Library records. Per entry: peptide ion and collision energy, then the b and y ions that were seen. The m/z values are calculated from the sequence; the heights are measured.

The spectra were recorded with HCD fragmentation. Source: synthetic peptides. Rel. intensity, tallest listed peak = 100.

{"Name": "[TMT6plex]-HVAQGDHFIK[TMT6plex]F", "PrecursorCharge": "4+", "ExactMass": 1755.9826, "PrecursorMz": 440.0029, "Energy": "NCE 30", "ms2": [[367.229, 100, "b1"], [523.344, 86, "y2"], [487.754, 67, "b7++"], [636.428, 40, "y3"], [646.353, 23, "y9++"], [466.298, 22, "b2"], [837.442, 21, "b6"], [325.505, 20, "b7+++"], [419.224, 20, "b6++"], [233.652, 15, "b2++"], [537.335, 15, "b3"], [783.497, 15, "y4"], [184.118, 11, "b1++"], [546.806, 10, "y7++"], [269.171, 9, "b3++"], [460.781, 9, "y5++"], [561.288, 8, "b8++"], [374.528, 7, "b8+++"], [333.200, 6, "b4++"], [610.835, 6, "y8++"], [166.086, 5, "y1"], [464.261, 4, "y10+++"], [531.308, 4, "b10+++"], [361.711, 2, "b5++"], [665.393, 2, "b4"], [695.888, 2, "y10++"], [722.415, 2, "b5"], [518.295, 1, "y6++"], [920.556, 1, "y5"]]}

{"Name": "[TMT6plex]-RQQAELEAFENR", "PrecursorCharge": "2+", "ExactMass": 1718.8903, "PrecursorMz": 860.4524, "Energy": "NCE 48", "ms2": [[175.119, 100, "y1"], [289.162, 85, "y2"], [542.801, 59, "b7++"], [386.271, 43, "b1"], [842.468, 30, "b5"], [478.280, 25, "b6++"], [514.330, 25, "b2"], [636.310, 24, "y5"], [1084.595, 13, "b7"], [578.320, 8, "b8++"], [565.273, 7, "y4"], [642.388, 7, "b3"], [955.552, 7, "b6"], [418.204, 6, "y3"], [713.426, 6, "b4"], [878.437, 6, "y7"], [765.353, 3, "y6"], [1007.479, 3, "y8"], [1078.516, 3, "y9"], [1155.632, 3, "b8"]]}

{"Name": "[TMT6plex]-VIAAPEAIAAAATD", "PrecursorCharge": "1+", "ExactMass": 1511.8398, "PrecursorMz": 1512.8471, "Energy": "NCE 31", "ms2": [[584.397, 100, "b4"], [513.360, 59, "b3"], [881.529, 41, "b7"], [994.613, 38, "b8"], [442.323, 30, "b2"], [1065.651, 30, "b9"], [1136.688, 26, "b10"], [329.239, 23, "b1"], [810.492, 22, "b6"], [1207.725, 20, "b11"], [1278.762, 11, "b12"], [929.457, 5, "y10"], [1379.810, 3, "b13"], [681.450, 2, "b5"], [1000.495, 1, "y11"]]}

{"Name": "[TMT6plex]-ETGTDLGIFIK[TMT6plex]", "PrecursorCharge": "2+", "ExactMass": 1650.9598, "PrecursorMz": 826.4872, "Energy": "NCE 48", "ms2": [[733.357, 100, "b5"], [359.213, 62, "b1"], [376.276, 53, "y1"], [903.462, 50, "b7"], [460.260, 20, "b2"], [489.360, 20, "y2"], [846.441, 18, "b6"], [636.428, 17, "y3"], [517.282, 15, "b3"], [618.330, 12, "b4"], [1016.546, 9, "b8"], [806.534, 5, "y5"], [919.618, 4, "y6"]]}

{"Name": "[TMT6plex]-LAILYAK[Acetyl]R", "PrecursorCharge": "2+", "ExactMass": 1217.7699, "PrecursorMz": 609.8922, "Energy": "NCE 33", "ms2": [[175.119, 100, "y1"], [343.254, 100, "b1"], [414.291, 62, "b2"], [527.375, 51, "b3"], [876.530, 38, "y7"], [640.460, 37, "b4"], [692.409, 20, "y5"], [803.523, 19, "b5"], [874.560, 19, "b6"], [579.325, 16, "y4"], [805.493, 16, "y6"], [1044.666, 12, "b7"], [416.262, 10, "y3"], [345.224, 6, "y2"], [522.836, 2, "b7++"]]}

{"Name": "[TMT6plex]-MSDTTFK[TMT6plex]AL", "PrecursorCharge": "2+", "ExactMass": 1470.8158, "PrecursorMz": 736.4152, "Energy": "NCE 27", "ms2": [[563.270, 100, "b3"], [670.868, 90, "b8++"], [635.349, 88, "b7++"], [909.561, 64, "y6"], [361.211, 38, "b1"], [1111.620, 30, "y8"], [560.397, 15, "y3"], [664.317, 12, "b4"], [765.365, 12, "b5"], [448.243, 11, "b2"], [808.513, 10, "y5"], [707.465, 9, "y4"], [912.433, 9, "b6"], [1024.588, 6, "y7"]]}

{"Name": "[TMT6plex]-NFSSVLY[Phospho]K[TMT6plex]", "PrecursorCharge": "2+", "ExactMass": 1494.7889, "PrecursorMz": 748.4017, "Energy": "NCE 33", "ms2": [[344.213, 100, "b1"], [732.389, 82, "y3"], [376.276, 74, "y1"], [491.282, 71, "b2"], [764.414, 63, "b5"], [665.346, 55, "b4"], [1005.522, 50, "y6"], [619.305, 47, "y2"], [578.314, 45, "b3"], [877.498, 38, "b6"], [918.490, 36, "y5"], [831.458, 33, "y4"], [1152.590, 30, "y7"], [1120.528, 18, "b7"]]}

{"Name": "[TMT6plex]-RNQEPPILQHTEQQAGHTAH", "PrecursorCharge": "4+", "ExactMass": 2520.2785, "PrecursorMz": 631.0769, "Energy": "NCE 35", "ms2": [[653.377, 100, "b9++"], [156.077, 99, "y1"], [532.806, 61, "b7++"], [589.348, 55, "b8++"], [379.211, 45, "b4++"], [227.114, 25, "y2"], [427.738, 23, "b5++"], [1029.040, 20, "b16++"], [757.415, 19, "b4"], [476.264, 18, "b6++"], [515.290, 17, "b11+++"], [593.279, 16, "y6"], [1079.486, 15, "y10"], [600.990, 14, "b13+++"], [978.439, 14, "y9"], [686.362, 13, "b16+++"], [721.907, 13, "b10++"], [328.162, 12, "y3"], [643.676, 12, "b14+++"], [522.242, 11, "y5"], [558.304, 11, "b12+++"], [1177.689, 11, "b8"], [1305.748, 11, "b9"], [481.607, 9, "b10+++"], [836.952, 9, "b12++"], [732.049, 8, "b17+++"], [900.981, 8, "b13++"], [667.355, 7, "b15+++"], [765.731, 7, "b18+++"], [789.410, 7, "b19+++"], [882.942, 7, "y16++"], [1000.529, 7, "b15++"], [1064.605, 7, "b7"], [314.690, 6, "b3++"], [608.776, 6, "y11++"], [965.011, 6, "b14++"], [465.220, 5, "y4"], [721.338, 5, "y7"], [772.431, 5, "b11++"], [849.396, 5, "y8"], [834.416, 4, "y15++"], [1216.545, 4, "y11"], [250.661, 3, "b2++"], [386.271, 2, "b1"], [588.964, 2, "y16+++"], [193.639, 1, "b1++"]]}

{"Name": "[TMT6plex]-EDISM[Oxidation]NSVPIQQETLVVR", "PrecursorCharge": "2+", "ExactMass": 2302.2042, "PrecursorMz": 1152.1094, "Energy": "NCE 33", "ms2": [[1182.684, 100, "y10"], [474.240, 97, "b2"], [1121.535, 34, "b8"], [175.119, 24, "y1"], [359.213, 24, "b1"], [674.356, 24, "b4"], [1022.466, 16, "b7"], [972.547, 13, "y8"], [844.489, 11, "y7"], [1281.753, 11, "y11"], [274.187, 8, "y2"], [373.256, 8, "y3"], [486.340, 8, "y4"], [1368.785, 8, "y12"], [1482.828, 8, "y13"], [716.430, 5, "y6"], [935.434, 5, "b6"], [821.391, 3, "b5"], [1085.631, 3, "y9"]]}

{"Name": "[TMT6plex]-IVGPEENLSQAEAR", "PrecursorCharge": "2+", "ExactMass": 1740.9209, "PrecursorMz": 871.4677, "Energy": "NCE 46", "ms2": [[343.254, 100, "b1"], [175.119, 56, "y1"], [246.156, 55, "y2"], [442.323, 35, "b2"], [499.344, 34, "b3"], [725.440, 18, "b5"], [854.482, 12, "b6"], [968.525, 11, "b7"], [446.236, 9, "y4"], [661.326, 9, "y6"], [888.453, 7, "y8"], [375.199, 5, "y3"], [574.294, 5, "y5"], [774.410, 5, "y7"], [1017.496, 5, "y9"], [1300.613, 4, "y12"], [1243.591, 3, "y11"], [1399.681, 3, "y13"], [1146.539, 1, "y10"]]}